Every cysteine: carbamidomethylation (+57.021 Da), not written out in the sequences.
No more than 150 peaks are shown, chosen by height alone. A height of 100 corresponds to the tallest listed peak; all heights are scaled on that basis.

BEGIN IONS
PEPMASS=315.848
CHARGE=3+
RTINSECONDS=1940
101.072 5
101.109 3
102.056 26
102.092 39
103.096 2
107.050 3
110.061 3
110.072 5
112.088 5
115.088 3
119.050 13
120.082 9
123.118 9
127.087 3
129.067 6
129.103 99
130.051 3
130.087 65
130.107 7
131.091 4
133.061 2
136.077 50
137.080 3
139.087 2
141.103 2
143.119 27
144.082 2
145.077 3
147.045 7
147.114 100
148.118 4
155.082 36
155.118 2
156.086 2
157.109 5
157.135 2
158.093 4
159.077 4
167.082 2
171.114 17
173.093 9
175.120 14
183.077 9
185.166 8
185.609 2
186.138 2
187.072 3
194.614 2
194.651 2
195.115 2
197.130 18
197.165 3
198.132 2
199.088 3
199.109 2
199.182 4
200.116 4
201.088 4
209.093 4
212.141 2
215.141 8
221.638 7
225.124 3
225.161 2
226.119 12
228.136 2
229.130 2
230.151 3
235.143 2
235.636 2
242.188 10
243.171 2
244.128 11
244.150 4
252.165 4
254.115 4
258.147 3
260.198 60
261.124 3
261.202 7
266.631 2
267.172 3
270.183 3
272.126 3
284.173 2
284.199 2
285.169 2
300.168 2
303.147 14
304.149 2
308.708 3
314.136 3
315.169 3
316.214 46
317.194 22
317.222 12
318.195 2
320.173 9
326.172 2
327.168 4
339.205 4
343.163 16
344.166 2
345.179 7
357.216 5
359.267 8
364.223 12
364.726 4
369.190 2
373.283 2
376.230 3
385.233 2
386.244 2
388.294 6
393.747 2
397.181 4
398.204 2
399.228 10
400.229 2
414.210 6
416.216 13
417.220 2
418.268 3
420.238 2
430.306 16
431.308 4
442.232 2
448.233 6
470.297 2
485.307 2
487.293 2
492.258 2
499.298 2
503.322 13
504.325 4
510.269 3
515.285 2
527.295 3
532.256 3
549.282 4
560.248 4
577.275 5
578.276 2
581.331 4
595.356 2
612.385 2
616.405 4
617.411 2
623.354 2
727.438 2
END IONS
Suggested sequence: EAEIDKLK, very strong, 99%
Mods: none
Calculated monoisotopic mass: 944.5179 Da
Matched intensity: 40%
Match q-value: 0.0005
Protein match: DUF1682 family protein (CAALFM_C207010WA, A0A1D8PHU4)
Position in protein: 303-310
Taxon: Candida albicans
Precursor neutral mass: 944.522 Da
Annotated peaks: 101.109 immonium K; 102.056 a1; 129.103 y1-H2O; 130.087 y1-NH3; 130.107 y1-H2O 13C; 131.091 y1-NH3 13C; 147.114 y1; 148.118 y1 13C; 173.093 a2; 183.077 b2-H2O; 186.138 y3-NH3²⁺; 194.651 y3²⁺; 201.088 b2; 242.188 y2-H2O; 243.171 y2-NH3; 252.165 y4²⁺; 260.198 y2; 261.202 y2 13C; 308.708 y5²⁺; 357.216 int IDK; 364.223 y6-H2O²⁺; 364.726 y6-H2O²⁺ 13C; 388.294 y3; 470.297 int IDKL; 485.307 y4-H2O; 503.322 y4; 504.325 y4 13C; 616.405 y5; 617.411 y5 13C; 727.438 y6-H2O
Looks chimeric with: TKDAVAVLK [z=3] - 230.151 b2; 345.179 b3; 359.267 y3; 416.216 b4; 430.306 y4; 515.285 b5

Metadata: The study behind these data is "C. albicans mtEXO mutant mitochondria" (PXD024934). Sampled organism(s): Candida albicans. Sample conditions: material: isolated mitochondria; extract: FASP trypsin digest. Proteolysis was carried out with trypsin. Mass spectrometer LTQ Orbitrap Elite, fragmentation HCD.